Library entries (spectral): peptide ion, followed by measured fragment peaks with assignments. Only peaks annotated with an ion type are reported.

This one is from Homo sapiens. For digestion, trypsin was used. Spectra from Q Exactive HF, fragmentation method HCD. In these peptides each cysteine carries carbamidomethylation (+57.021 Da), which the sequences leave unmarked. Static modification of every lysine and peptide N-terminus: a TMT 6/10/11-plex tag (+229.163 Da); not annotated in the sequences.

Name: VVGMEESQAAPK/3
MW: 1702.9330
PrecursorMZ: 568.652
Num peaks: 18
230.170 594 tag ion
237.168 105 y2^2
301.244 88 a1
329.238 191 b1
376.275 501 y1
428.307 161 b2
473.328 999 y2
485.328 407 b3
544.366 124 y3
588.375 120 a4
615.402 105 y4
616.369 470 b4
717.416 89 a5
745.411 523 b5
846.459 56 a6
874.454 209 b6
943.475 87 b7-H2O
961.485 49 b7
Match probability: 99%

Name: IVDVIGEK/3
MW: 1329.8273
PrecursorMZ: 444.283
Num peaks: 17
159.077 24 GE-CO internal
187.071 11 GE internal
230.170 252 tag ion
244.158 22 y2-H2O^2
315.259 65 a1
343.254 134 b1
376.276 232 y1
414.327 11 a2
442.323 72 b2
487.308 15 y2-H2O
505.318 71 y2
544.330 12 y3-H2O
557.350 999 b3
562.340 362 y3
628.423 51 a4
656.418 154 b4
675.424 19 y4
Match probability: 99%

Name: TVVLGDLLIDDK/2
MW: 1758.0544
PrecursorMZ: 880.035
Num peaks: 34
227.175 25 LL internal
229.119 29 DL internal
230.170 999 tag ion
286.140 126 LGD internal
303.223 200 a1
331.218 592 b1
359.249 30 y1-NH3
376.276 818 y1
385.209 35 VLGD internal
399.224 63 LGDL internal
402.292 235 a2
412.276 106 b2-H2O
430.286 719 b2
491.303 436 y2
501.360 164 a3
529.355 674 b3
606.330 207 y3
614.443 40 a4
642.439 217 b4
699.460 74 b5
719.414 163 y4
814.487 604 b6
832.498 112 y5
899.577 39 a7
927.572 225 b7
945.583 150 y6
1040.656 128 b8
1060.608 31 y7
1117.630 134 y8
1153.738 32 b9
1230.714 102 y9
1268.767 40 b10
1329.782 49 y10
1383.793 42 b11
Match probability: 99%

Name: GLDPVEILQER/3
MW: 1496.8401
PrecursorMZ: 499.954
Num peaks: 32
112.087 21 R-NH3 immonium
158.092 70 y1-NH3
169.134 114 PV-CO internal
175.119 197 y1
197.128 76 PV internal
215.139 77 EI-CO internal
225.123 23 EI-H2O internal
229.118 20 LD internal
230.170 125 tag ion
240.098 21 QE-H2O internal
242.150 59 LQ internal
243.134 47 EI internal
258.108 26 QE internal
259.197 24 a1
287.135 44 y2-NH3
287.191 117 b1
304.161 52 y2
372.281 98 a2
400.276 158 b2
415.194 52 y3-NH3
432.220 127 y3
515.303 999 b3
528.278 27 y4-NH3
545.304 190 y4
612.355 230 b4
658.388 162 y5
683.429 55 a5
711.423 80 b5
769.420 56 y6-H2O
787.430 265 y6
812.470 24 a6
840.466 87 b6
Match probability: 99%